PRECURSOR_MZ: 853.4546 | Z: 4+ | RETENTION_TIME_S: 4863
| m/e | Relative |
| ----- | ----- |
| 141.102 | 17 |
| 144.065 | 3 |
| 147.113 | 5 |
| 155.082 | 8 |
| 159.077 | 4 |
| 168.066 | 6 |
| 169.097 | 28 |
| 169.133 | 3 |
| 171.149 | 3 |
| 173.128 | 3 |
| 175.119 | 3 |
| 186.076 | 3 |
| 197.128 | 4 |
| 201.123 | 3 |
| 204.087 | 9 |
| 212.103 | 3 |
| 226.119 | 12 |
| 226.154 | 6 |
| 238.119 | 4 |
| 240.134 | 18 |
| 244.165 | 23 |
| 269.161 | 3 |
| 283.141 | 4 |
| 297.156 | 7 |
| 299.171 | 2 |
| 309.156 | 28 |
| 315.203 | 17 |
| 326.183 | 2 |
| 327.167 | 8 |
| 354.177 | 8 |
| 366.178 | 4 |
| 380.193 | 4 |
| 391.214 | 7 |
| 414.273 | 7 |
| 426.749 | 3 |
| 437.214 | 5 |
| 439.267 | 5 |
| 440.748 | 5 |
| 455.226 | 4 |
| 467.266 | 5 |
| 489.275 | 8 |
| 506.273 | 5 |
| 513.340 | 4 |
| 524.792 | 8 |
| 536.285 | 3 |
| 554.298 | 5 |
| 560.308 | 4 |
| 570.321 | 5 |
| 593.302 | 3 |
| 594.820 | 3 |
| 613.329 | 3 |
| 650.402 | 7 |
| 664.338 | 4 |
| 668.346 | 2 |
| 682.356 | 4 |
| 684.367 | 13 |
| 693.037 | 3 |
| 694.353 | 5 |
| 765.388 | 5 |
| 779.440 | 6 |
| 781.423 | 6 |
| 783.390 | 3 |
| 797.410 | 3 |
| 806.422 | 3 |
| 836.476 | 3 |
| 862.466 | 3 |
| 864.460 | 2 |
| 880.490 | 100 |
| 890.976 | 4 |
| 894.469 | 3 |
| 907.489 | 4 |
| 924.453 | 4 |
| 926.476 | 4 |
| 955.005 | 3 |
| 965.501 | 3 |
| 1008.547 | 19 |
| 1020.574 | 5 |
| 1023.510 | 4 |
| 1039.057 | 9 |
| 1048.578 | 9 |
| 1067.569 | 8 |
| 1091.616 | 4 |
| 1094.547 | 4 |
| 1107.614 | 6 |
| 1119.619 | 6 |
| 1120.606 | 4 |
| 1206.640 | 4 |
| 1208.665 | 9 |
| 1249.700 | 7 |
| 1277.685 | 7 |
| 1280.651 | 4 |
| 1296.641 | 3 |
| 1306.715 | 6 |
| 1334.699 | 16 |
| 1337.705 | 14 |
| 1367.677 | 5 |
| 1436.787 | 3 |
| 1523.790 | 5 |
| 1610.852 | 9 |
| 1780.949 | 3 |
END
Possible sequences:
#1 VVEREAPVPAASAGPAGAGLSSVETVTQEHVVAPK | 99%
Mods: none | Error: +1.5 ppm | Share of listed intensity explained: 73% | Cleavages seen: 26 of 34 | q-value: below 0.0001 | Species: Equus caballus | Measured neutral mass: 3409.789 Da | Order not fixed by the main ion series: V1-E5, P15-A16, G17-A18, T27-Q28
Fragment matches: y1 147.113; y2 244.165; y3 315.203; y4 414.273; y5 513.340; y6 650.402; y7 779.440; y9 1008.547; y10 1107.614; y11 1208.665; y12 1337.705; y13 1436.787; y15 1610.852; y16++ 862.466; y17 1780.949; y17++ 890.976; y19++ 955.005; y21++ 1039.057; y21+++ 693.037; y22++ 1067.569; b5 613.329; b6 684.367; b7 781.423; b7++ 391.214; b8 880.490; b8++ 440.748; b9++ 489.275; b10 1048.578; b10++ 524.792; b11 1119.619; b11++ 560.308; b12 1206.640; b13 1277.685; b14 1334.699; y2-H2O 226.154; y15-NH3++ 797.410; b4-NH3 467.266; b12-H2O++ 594.820; a2 171.149; a11 1091.616; a14 1306.715; AP-CO internal 141.102; GP internal 155.082; AS internal 159.077; AP internal 169.097; PV-CO internal 169.133; LS-CO internal 173.128; PV internal 197.128; LS internal 201.123; AGP internal 226.119; PAA internal 240.134; GPAG internal 283.141; AGPA internal 297.156; GAGL internal 299.171; PAAS internal 327.167; PAGAG internal 354.177; EHV internal 366.178; PAASAG internal 455.226

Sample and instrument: The biological source of the sample is Equus caballus. Protein digestion was performed with trypsin. Acquired with HCD fragmentation.